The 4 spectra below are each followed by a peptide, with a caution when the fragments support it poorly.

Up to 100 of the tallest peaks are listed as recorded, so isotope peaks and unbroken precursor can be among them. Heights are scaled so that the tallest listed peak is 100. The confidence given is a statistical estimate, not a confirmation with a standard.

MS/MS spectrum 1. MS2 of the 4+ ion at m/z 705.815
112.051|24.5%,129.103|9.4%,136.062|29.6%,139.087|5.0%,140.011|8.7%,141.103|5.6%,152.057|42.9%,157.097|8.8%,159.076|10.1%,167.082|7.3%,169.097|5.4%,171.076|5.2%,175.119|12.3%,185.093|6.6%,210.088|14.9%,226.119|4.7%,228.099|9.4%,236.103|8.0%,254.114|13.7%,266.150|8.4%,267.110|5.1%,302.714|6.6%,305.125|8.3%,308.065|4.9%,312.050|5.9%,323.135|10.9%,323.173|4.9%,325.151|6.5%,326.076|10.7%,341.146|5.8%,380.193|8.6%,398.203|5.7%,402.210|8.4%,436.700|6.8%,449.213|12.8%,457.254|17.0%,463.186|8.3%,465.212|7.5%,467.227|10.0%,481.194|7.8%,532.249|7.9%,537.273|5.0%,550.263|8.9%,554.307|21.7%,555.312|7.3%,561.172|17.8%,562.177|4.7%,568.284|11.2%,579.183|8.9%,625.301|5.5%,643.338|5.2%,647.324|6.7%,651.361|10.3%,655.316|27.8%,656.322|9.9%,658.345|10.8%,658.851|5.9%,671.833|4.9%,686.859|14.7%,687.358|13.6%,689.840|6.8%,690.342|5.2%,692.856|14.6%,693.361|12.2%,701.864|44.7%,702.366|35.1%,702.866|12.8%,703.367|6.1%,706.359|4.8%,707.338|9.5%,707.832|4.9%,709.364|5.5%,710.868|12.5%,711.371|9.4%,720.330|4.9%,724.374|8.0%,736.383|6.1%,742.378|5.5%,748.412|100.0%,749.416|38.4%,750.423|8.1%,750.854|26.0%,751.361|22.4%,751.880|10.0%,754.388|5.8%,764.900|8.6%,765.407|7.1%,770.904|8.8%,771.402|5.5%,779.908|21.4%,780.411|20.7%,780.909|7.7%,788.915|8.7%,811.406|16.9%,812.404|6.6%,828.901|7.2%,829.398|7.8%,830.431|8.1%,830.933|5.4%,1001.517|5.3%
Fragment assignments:
- 175.119: y1 +R
- 457.254: y5
- 554.307: y6 +P
- 651.361: y7 +P
- 748.412: y8 +P
- 750.854: y15++
- 828.901: y17++ +GV
- 159.076: b2 +AS
- 326.076: b3 +S[Phospho]
- 1001.517: y11-H3PO4
- 658.345: y14-H3PO4++
- 701.864: y15-H3PO4++
- 779.908: y17-H3PO4++
- 830.431: y18-H3PO4++
- 228.099: b3-H3PO4
- 308.065: b3-H2O
- 325.151: b4-H3PO4
- 579.183: b6-H2O
- 226.119: internal PAG
- 266.150: internal PPA
- 323.173: internal PPAG
- 380.193: internal PPAGG
- 402.210: internal SSAR
- 467.227: internal PPAGGS
- 537.273: internal PSSPPA
- 555.312: y6 isotope
- 658.851: y14-H3PO4++ isotope
- 702.366: y15-H3PO4++ isotope
- 702.866: y15-H3PO4++ 2nd isotope
- 703.367: y15-H3PO4++ 3rd isotope
- 749.416: y8 isotope
- 750.423: y8 2nd isotope
- 751.361: y15++ isotope
- 780.411: y17-H3PO4++ isotope
- 780.909: y17-H3PO4++ 2nd isotope
- 829.398: y17++ isotope
- 830.933: y18-H3PO4++ isotope
Assignment: ASS[Phospho]PSSPPAGGSTGVSSARPSS[Phospho]PPPPGGAR 0.65 / ASS[Phospho]PSSPPAGGSTGVSSARPS[Phospho]SPPPPGGAR 0.25
Positional isomers that this scan does not fully resolve.

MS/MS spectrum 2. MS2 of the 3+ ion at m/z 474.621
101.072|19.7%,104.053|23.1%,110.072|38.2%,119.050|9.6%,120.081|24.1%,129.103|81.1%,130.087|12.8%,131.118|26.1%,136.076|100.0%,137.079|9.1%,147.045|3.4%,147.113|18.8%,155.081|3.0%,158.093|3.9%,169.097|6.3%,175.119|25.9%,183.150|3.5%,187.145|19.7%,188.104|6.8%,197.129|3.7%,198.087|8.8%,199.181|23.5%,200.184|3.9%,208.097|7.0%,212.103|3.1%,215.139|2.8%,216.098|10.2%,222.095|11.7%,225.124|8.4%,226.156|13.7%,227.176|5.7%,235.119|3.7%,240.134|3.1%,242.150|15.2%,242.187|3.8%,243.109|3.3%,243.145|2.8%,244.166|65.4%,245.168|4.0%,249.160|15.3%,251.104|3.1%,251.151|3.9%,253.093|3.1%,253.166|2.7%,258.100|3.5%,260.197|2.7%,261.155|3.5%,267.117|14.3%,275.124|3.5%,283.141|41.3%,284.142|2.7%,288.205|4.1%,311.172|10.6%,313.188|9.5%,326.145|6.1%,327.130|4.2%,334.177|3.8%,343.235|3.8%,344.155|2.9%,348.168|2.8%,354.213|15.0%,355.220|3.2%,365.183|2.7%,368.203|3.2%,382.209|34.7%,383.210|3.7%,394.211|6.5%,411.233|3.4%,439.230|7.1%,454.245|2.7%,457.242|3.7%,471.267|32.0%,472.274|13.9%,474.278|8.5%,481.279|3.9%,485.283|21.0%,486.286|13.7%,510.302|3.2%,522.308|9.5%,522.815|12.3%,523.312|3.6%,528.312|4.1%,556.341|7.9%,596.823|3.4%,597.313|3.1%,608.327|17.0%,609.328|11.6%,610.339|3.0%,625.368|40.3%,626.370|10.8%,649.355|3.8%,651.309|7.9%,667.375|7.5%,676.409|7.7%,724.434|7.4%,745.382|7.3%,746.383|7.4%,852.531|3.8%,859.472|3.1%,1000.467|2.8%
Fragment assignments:
- 147.113: y1 +K
- 244.166: y2 +P
- 343.235: y3 +V
- 528.312: y5 +GQ
- 625.368: y6 +P
- 313.188: y6++
- 724.434: y7 +V
- 852.531: y8 +K
- 242.150: b2 +IQ
- 457.242: b4 +NT
- 129.103: y1-H2O
- 130.087: y1-NH3
- 226.156: y2-H2O
- 225.124: b2-NH3
- 439.230: b4-H2O
- 101.072: immonium Q
- 245.168: y2 isotope
- 626.370: y6 isotope
Assignment: IQNTIKVPGQVPK 0.99

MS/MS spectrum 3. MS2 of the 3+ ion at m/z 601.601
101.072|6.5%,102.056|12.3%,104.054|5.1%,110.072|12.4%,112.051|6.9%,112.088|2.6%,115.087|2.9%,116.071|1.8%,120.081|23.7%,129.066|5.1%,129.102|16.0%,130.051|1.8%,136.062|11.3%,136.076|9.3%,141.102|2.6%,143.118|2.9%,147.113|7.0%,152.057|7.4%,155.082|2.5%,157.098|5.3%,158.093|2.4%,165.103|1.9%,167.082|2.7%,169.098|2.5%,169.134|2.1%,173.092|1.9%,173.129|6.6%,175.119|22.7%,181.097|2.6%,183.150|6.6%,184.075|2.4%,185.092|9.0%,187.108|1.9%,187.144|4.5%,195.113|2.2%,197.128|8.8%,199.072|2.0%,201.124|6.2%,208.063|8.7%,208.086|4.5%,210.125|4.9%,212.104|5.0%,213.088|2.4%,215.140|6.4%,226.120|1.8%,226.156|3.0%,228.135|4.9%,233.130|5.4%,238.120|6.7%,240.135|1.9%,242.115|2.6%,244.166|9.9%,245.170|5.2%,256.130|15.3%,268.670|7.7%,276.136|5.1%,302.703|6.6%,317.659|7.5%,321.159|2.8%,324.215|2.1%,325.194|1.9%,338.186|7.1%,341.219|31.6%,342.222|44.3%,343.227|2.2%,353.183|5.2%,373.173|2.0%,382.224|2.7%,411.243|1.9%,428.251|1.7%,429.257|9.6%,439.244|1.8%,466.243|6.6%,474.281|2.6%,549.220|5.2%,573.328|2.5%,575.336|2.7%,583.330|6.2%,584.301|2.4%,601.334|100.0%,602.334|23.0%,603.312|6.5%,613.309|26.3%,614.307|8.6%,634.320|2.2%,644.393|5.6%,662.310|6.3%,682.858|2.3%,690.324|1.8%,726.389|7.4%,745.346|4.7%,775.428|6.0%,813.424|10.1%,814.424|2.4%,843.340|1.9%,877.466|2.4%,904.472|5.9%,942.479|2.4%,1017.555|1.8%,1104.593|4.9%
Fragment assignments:
- 175.119: y1 +R
- 338.186: y2 +Y
- 466.243: y3 +Q
- 613.309: y4 +F
- 726.389: y5 +I
- 813.424: y6 +S
- 942.479: y7 +E
- 662.310: y10++ +S[Phospho]LT
- 158.093: y1-NH3
- 321.159: y2-NH3
- 382.224: b4-H3PO4
- 549.220: b5-H3PO4
- 101.072: immonium Q
- 102.056: immonium E
- 112.088: immonium R-NH3
- 120.081: immonium F
- 136.076: immonium Y
- 614.307: y4 isotope
- 814.424: y6 isotope
Assignment: ART[Phospho]AS[Phospho]LTESIFQYR 0.55 / ART[Phospho]ASLT[Phospho]ESIFQYR 0.30 / ARTAS[Phospho]LT[Phospho]ESIFQYR 0.15
Positional isomers that this scan does not fully resolve.

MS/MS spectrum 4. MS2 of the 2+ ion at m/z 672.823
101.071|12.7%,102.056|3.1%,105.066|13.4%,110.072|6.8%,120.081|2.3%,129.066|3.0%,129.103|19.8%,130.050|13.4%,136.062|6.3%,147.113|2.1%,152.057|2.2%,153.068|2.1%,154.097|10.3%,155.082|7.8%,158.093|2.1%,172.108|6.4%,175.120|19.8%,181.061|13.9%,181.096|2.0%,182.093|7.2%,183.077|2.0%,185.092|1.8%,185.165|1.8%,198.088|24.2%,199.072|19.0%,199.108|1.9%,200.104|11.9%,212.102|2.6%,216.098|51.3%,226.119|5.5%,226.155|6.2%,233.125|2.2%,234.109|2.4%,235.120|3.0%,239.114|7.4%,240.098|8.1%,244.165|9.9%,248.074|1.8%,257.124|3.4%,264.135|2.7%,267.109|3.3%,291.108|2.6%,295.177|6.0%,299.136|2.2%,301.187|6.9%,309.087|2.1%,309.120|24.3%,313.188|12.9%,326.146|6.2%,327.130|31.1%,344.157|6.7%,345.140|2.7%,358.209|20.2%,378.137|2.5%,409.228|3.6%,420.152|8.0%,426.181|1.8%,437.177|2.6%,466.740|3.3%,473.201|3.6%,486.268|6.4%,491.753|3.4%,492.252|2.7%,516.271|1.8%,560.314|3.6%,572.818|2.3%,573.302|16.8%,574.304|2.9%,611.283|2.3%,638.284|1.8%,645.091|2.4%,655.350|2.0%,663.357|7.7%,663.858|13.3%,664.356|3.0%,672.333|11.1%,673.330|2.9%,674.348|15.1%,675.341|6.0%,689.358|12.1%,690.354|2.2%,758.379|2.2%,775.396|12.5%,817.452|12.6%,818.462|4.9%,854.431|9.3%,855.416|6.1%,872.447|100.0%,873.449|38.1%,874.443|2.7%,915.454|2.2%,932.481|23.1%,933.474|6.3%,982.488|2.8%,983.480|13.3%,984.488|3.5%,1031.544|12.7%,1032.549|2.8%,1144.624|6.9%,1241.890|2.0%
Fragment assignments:
- 147.113: y1 +K
- 244.165: y2 +P
- 301.187: y3 +G
- 358.209: y4 +G
- 486.268: y5 +Q
- 573.302: y6 +S
- 775.396: y8 +TT
- 872.447: y9 +P
- 130.050: b1 +[Acetyl]-S
- 345.140: b3 +SQ
- 473.201: b4 +Q
- 129.103: y1-H2O
- 226.155: y2-H2O
- 854.431: y9-H2O
- 855.416: y9-NH3
- 982.488: y10-H2O
- 983.480: y10-NH3
- 491.753: y10-H2O++
- 199.072: b2-H2O
- 327.130: b3-H2O
- 102.056: a1
- 212.102: internal GGP
- 326.146: internal SQQ-H2O
- 344.157: internal SQQ
- 101.071: immonium Q
- 492.252: y10-H2O++ isotope
- 574.304: y6 isotope
- 873.449: y9 isotope
- 984.488: y10-NH3 isotope
Assignment: [Acetyl]-SSQQPTTSQGGPK 0.99

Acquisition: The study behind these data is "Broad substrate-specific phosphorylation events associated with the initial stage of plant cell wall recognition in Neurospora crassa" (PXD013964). The origin of the sample is Neurospora crassa. Proteins were cut into peptides with trypsin. For these measurements the instrument was Q Exactive.